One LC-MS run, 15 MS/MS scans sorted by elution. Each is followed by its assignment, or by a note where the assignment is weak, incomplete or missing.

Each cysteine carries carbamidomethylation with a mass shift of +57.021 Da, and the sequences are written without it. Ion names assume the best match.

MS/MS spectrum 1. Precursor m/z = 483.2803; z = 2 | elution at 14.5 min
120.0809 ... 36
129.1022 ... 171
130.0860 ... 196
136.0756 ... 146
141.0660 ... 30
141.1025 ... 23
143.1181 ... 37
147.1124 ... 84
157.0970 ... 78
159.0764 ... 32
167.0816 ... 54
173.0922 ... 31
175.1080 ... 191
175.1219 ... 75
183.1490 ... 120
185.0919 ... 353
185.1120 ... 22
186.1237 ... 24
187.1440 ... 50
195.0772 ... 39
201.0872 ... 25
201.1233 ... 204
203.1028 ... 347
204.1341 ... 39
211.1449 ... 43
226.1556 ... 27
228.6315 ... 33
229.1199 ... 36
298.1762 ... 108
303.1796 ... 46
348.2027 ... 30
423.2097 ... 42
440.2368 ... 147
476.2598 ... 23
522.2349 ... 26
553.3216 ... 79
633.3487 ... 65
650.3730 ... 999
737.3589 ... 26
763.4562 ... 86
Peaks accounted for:
m/z 175.1219: y1+
m/z 303.1796: y2+
m/z 440.2368: y3+
m/z 553.3216: y4+
m/z 650.3730: y5+
m/z 763.4562: y6+
m/z 203.1028: b2+
m/z 423.2097: y3-NH3+
m/z 633.3487: y5-NH3+
m/z 185.0919: b2-H2O+
m/z 298.1762: b3-H2O+
m/z 175.1080: a2+
m/z 183.1490: internal-IP-CO
m/z 211.1449: internal-IP
m/z 348.2027: internal-PLH
m/z 476.2598: internal-PLHQ
Possible peptides:
#1 TTIPLHQR [98%]
Elemental formula: C42H72N14O12

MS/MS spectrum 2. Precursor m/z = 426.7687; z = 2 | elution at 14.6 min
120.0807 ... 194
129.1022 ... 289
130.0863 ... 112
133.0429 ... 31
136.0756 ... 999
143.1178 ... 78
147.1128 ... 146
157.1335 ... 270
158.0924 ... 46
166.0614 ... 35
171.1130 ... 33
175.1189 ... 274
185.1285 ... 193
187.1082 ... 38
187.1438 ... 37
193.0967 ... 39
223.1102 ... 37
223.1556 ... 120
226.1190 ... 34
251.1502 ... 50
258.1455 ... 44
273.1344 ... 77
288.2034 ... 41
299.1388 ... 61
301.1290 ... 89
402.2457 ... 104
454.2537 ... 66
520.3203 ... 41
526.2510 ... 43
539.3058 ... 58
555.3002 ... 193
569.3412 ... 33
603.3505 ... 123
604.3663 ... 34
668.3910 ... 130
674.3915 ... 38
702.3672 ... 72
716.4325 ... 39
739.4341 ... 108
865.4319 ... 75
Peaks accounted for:
m/z 147.1128: y1+
m/z 569.3412: y5+
m/z 739.4341: y7+
m/z 185.1285: b2+
m/z 129.1022: y1-H2O+
m/z 130.0863: y1-NH3+
m/z 157.1335: a2+
Possible peptides:
#1 IAVAHTLK [65%]

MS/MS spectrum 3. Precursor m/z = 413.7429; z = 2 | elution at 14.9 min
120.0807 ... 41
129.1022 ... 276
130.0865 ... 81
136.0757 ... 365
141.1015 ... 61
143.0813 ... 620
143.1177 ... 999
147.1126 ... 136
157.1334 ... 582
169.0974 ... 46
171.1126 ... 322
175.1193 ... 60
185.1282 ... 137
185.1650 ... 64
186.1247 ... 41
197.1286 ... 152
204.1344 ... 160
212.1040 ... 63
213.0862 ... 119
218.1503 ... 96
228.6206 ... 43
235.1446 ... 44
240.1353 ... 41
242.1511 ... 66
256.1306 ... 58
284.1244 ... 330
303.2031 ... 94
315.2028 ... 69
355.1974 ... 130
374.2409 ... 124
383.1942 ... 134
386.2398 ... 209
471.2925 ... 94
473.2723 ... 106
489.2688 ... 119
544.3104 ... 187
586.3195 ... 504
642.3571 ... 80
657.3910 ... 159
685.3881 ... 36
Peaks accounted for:
m/z 147.1126: y1+
m/z 374.2409: y3+
m/z 471.2925: y4+
m/z 642.3571: y6+
m/z 185.1282: b2+
m/z 242.1511: b3+
m/z 129.1022: y1-H2O+
m/z 130.0865: y1-NH3+
m/z 157.1334: a2+
Possible peptides:
#1 AIGNPNIK [70%]
Likely co-fragmented peptide: AAVPDAVGK (2+, m/z 414.24): b2+ 143.0813, y2+ 204.1344, y3+ 303.2031, y5+ 489.2688, y6+ 586.3195, y7+ 685.3881

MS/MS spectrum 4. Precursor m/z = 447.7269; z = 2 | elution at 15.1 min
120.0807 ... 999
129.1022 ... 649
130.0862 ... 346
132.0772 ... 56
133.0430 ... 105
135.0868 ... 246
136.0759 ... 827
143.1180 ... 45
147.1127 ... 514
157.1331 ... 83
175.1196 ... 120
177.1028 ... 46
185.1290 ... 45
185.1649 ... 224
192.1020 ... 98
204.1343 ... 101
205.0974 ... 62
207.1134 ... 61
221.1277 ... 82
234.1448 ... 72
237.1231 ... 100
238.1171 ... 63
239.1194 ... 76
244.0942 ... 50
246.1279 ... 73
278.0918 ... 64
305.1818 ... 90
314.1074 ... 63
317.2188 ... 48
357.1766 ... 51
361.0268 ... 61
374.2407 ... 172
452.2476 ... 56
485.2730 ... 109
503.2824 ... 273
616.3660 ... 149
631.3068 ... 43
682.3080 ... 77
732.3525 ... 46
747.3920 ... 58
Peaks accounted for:
m/z 147.1127: y1+
m/z 204.1343: y2+
m/z 305.1818: y3+
m/z 452.2476: y4+
m/z 205.0974: b2+
m/z 129.1022: y1-H2O+
m/z 130.0862: y1-NH3+
m/z 177.1028: a2+
m/z 120.0807: imm. F
Possible peptides:
#1 FGTHFTGK [95%]
Elemental formula: C42H59N11O11

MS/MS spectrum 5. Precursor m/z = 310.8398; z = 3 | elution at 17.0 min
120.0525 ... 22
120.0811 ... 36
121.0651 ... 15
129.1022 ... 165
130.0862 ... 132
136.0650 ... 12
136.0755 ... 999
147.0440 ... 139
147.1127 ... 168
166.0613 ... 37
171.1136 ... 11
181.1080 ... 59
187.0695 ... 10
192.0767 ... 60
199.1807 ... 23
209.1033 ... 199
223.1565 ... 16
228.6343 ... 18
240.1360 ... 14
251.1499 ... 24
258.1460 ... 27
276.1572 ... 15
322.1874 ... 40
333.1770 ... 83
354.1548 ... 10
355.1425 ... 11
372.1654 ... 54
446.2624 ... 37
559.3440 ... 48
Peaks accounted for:
m/z 147.1127: y1+
m/z 276.1572: y2+
m/z 333.1770: y3+
m/z 446.2624: y4+
m/z 559.3440: y5+
m/z 372.1654: b3+
m/z 129.1022: y1-H2O+
m/z 130.0862: y1-NH3+
m/z 258.1460: y2-H2O+
m/z 354.1548: b3-H2O+
m/z 171.1136: internal-LG
m/z 181.1080: internal-AH-CO
m/z 187.0695: internal-GE
m/z 209.1033: internal-AH
m/z 223.1565: internal-HL-CO
m/z 251.1499: internal-HL
m/z 322.1874: internal-AHL
m/z 136.0755: imm. Y
Possible peptides:
#1 YAHLLGEK [95%]
Elemental formula: C43H67N11O12

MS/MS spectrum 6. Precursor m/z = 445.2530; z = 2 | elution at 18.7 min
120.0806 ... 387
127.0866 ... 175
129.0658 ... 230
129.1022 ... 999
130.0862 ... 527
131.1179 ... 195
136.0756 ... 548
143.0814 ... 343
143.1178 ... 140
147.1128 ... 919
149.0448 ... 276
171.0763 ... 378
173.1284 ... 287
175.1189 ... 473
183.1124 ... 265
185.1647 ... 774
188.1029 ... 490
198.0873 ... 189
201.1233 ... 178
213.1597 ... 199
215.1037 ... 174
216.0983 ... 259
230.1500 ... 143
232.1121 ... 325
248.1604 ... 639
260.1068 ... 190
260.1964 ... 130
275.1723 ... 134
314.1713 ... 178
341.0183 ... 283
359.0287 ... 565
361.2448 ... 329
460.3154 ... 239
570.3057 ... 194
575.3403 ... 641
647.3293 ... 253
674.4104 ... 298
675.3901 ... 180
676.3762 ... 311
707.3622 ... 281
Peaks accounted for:
m/z 147.1128: y1+
m/z 248.1604: y2+
m/z 361.2448: y3+
m/z 460.3154: y4+
m/z 575.3403: y5+
m/z 674.4104: y6+
m/z 216.0983: b2+
m/z 129.1022: y1-H2O+
m/z 130.0862: y1-NH3+
m/z 230.1500: y2-H2O+
m/z 198.0873: b2-H2O+
m/z 188.1029: a2+
m/z 314.1713: internal-VDV
Possible peptides:
#1 NTVDVLTK [98%]
Elemental formula: C38H68N10O14

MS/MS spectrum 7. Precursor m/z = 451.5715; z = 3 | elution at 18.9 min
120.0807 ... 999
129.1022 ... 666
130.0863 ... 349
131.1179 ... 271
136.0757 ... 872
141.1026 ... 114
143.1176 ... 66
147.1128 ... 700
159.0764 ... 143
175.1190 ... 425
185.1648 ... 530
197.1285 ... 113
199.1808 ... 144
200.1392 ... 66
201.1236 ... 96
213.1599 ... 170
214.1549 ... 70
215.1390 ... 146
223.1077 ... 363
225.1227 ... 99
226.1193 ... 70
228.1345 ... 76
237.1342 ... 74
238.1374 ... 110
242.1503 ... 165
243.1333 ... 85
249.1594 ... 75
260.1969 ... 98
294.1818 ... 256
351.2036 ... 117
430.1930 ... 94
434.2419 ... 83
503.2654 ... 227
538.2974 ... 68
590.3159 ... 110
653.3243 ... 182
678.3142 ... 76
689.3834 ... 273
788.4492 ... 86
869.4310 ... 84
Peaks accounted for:
m/z 147.1128: y1+
m/z 503.2654: y5+
m/z 869.4310: y9+
m/z 242.1503: b2+
m/z 129.1022: y1-H2O+
m/z 130.0863: y1-NH3+
m/z 225.1227: b2-NH3+
m/z 214.1549: a2+
Possible peptides:
#1 LQLETGAHPGAMK [90%]
Elemental formula: C58H97N17O18S

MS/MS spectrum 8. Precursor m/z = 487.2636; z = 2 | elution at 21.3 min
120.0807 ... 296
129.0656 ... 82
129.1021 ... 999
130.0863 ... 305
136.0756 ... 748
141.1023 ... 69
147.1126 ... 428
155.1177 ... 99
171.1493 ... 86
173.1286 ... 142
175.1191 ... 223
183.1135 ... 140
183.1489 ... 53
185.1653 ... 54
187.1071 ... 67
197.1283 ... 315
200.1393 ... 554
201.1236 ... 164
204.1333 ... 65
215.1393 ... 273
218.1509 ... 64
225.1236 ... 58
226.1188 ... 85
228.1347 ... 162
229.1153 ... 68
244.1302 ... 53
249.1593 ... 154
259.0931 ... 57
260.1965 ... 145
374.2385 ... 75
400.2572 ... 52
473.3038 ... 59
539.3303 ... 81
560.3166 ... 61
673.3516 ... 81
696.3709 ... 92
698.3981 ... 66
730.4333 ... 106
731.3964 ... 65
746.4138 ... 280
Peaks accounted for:
m/z 147.1126: y1+
m/z 260.1965: y2+
m/z 374.2385: y3+
m/z 473.3038: y4+
m/z 731.3964: y6+
m/z 129.1021: y1-H2O+
m/z 130.0863: y1-NH3+
m/z 225.1236: b2-H2O+
m/z 215.1393: a2+
Possible peptides:
#1 ELEEVNLK [65%]
#2 EIEEAIAAK [25%]

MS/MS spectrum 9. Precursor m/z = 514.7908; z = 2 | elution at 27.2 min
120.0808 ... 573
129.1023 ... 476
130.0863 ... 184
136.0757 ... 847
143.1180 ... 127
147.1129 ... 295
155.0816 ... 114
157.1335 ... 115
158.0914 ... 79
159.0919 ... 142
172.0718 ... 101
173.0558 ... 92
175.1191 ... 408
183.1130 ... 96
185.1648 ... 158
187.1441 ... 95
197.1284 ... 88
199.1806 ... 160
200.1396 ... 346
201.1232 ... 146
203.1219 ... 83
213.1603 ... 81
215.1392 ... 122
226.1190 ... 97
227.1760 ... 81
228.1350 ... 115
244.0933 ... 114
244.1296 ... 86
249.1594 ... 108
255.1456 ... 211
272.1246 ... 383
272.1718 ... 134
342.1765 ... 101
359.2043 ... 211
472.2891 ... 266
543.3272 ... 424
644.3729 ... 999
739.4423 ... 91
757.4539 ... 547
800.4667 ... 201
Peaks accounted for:
m/z 175.1191: y1+
m/z 272.1718: y2+
m/z 359.2043: y3+
m/z 472.2891: y4+
m/z 543.3272: y5+
m/z 644.3729: y6+
m/z 757.4539: y7+
m/z 173.0558: b2+
m/z 272.1246: b3+
m/z 158.0914: y1-NH3+
m/z 255.1456: y2-NH3+
m/z 342.1765: y3-NH3+
m/z 739.4423: y7-H2O+
m/z 244.1296: a3+
m/z 183.1130: internal-IS-H2O
m/z 185.1648: internal-VL-CO
m/z 187.1441: internal-LT-CO
m/z 197.1284: internal-LT-H2O
m/z 201.1232: internal-IS
m/z 213.1603: internal-VL
m/z 215.1392: internal-LT
Possible peptides:
#1 GDVLTAISPR [99%]
Elemental formula: C44H77N13O15

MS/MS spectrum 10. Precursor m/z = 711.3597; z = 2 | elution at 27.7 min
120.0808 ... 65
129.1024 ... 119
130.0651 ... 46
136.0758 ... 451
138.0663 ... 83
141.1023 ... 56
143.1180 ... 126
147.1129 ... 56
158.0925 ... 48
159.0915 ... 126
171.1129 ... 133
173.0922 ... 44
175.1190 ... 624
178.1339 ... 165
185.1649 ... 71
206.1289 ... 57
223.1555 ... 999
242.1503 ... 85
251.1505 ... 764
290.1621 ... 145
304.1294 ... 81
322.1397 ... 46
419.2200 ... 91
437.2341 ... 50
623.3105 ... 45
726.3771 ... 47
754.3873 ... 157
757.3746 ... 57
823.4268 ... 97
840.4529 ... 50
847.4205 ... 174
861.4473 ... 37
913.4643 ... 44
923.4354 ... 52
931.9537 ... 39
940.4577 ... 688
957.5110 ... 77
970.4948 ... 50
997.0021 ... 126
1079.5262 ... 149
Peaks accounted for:
m/z 147.1129: y1+
m/z 1079.5262: y9+
m/z 171.1129: b2+
m/z 242.1503: b3+
m/z 129.1024: y1-H2O+
m/z 143.1180: a2+
m/z 136.0758: imm. Y
Possible peptides:
#1 GLATPEEYATLEK [50%]

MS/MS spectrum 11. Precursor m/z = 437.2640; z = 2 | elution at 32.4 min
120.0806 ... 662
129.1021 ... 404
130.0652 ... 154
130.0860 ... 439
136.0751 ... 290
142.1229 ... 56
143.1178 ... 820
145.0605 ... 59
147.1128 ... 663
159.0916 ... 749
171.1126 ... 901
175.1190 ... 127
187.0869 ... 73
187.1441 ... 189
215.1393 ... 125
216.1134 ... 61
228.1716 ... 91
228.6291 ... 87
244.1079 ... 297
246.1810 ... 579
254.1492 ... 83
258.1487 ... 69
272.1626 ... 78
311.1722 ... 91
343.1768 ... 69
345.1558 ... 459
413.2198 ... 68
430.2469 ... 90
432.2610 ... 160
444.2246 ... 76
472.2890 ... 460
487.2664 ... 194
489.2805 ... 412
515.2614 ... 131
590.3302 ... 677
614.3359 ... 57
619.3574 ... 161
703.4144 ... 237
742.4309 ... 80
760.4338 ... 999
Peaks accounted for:
m/z 147.1128: y1+
m/z 246.1810: y2+
m/z 432.2610: y3+
m/z 489.2805: y4+
m/z 590.3302: y5+
m/z 703.4144: y6+
m/z 760.4338: y7+
m/z 171.1126: b2+
m/z 129.1021: y1-H2O+
m/z 130.0860: y1-NH3+
m/z 228.1716: y2-H2O+
m/z 742.4309: y7-H2O+
m/z 143.1178: a2+
m/z 187.1441: internal-LT-CO
m/z 215.1393: internal-LT
m/z 216.1134: internal-GW-CO
m/z 244.1079: internal-GW
m/z 254.1492: internal-GLT-H2O
m/z 272.1626: internal-GLT
m/z 343.1768: internal-GWV
m/z 345.1558: internal-TGW
m/z 444.2246: internal-TGWV
m/z 159.0916: imm. W
Possible peptides:
#1 LGLTGWVK [50%]
#2 LGITGWVK [50%]

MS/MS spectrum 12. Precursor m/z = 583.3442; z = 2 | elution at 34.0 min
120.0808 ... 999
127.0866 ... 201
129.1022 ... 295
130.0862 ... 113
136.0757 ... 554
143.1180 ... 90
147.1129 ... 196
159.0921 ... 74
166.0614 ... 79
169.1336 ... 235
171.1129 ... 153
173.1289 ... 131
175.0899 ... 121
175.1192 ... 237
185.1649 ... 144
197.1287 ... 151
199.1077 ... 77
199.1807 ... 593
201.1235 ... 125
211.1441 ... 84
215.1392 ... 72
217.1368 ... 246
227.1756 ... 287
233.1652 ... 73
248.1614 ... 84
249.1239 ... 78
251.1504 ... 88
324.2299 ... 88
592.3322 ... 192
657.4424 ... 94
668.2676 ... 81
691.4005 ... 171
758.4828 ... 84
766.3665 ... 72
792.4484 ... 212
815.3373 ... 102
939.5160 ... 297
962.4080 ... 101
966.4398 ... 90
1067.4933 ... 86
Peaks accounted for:
m/z 147.1129: y1+
m/z 248.1614: y2+
m/z 792.4484: y8+
m/z 939.5160: y9+
m/z 227.1756: b2+
m/z 129.1022: y1-H2O+
m/z 130.0862: y1-NH3+
m/z 199.1807: a2+
m/z 120.0808: imm. F
Possible peptides:
#1 ILFSVSTGLTK [75%]

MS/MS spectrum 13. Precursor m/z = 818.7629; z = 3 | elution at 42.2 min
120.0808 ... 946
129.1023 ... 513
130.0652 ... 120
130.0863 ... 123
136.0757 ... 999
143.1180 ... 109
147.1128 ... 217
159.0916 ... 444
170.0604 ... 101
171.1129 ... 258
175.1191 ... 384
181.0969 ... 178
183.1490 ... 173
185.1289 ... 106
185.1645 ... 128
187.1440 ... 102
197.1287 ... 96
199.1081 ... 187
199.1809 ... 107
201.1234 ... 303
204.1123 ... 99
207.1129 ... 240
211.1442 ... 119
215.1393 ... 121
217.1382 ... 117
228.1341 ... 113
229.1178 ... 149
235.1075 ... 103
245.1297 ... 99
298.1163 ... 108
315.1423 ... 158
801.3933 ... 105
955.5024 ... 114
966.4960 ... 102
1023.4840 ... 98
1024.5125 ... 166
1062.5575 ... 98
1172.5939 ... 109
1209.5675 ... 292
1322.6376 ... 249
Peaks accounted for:
m/z 175.1191: y1+
m/z 235.1075: b2+
m/z 955.5024: y8-NH3+
m/z 207.1129: a2+
m/z 136.0757: imm. Y
Possible peptides:
#1 YAPTLNAAYQLYLNDRELLGR [40%]

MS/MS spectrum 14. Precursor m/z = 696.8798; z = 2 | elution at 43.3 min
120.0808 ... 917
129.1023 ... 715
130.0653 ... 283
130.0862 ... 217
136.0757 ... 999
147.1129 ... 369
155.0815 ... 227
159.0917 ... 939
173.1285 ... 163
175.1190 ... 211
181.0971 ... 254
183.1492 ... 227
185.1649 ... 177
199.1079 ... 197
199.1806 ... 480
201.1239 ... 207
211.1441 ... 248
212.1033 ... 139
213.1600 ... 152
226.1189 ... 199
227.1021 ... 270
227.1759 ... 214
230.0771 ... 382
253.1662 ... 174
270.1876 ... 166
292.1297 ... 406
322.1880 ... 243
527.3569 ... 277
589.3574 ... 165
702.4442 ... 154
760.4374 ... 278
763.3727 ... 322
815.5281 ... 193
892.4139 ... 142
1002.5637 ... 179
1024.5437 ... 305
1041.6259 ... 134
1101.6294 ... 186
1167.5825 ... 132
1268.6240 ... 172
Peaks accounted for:
m/z 175.1190: y1+
m/z 322.1880: y2+
m/z 760.4374: y6+
m/z 1002.5637: y8+
m/z 1101.6294: y9+
m/z 292.1297: b2+
m/z 120.0808: imm. F
m/z 136.0757: imm. Y
Possible peptides:
#1 YQVLEPLLDFR [75%]

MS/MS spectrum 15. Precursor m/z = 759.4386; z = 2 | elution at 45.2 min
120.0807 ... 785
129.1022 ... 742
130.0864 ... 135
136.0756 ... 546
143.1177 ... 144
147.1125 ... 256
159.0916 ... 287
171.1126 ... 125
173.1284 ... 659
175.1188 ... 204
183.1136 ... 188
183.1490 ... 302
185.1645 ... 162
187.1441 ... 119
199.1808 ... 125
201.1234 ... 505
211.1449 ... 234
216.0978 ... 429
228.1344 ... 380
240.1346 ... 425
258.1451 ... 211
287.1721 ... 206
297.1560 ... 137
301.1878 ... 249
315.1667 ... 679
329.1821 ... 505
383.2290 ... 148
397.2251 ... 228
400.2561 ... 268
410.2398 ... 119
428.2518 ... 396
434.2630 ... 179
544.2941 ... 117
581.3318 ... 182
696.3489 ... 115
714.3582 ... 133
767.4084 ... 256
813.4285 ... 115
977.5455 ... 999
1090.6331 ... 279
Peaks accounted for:
m/z 147.1125: y1+
m/z 977.5455: y9+
m/z 1090.6331: y10+
m/z 228.1344: b2+
m/z 315.1667: b3+
m/z 428.2518: b4+
m/z 129.1022: y1-H2O+
m/z 130.0864: y1-NH3+
m/z 297.1560: b3-H2O+
m/z 410.2398: b4-H2O+
m/z 287.1721: a3+
m/z 400.2561: a4+
m/z 136.0756: imm. Y
Possible peptides:
#1 NLSLLPGTYVQKGK [90%]
Elemental formula: C69H116N18O20

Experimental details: Proteolytic enzyme: trypsin. Acquired on Q Exactive HF with HCD.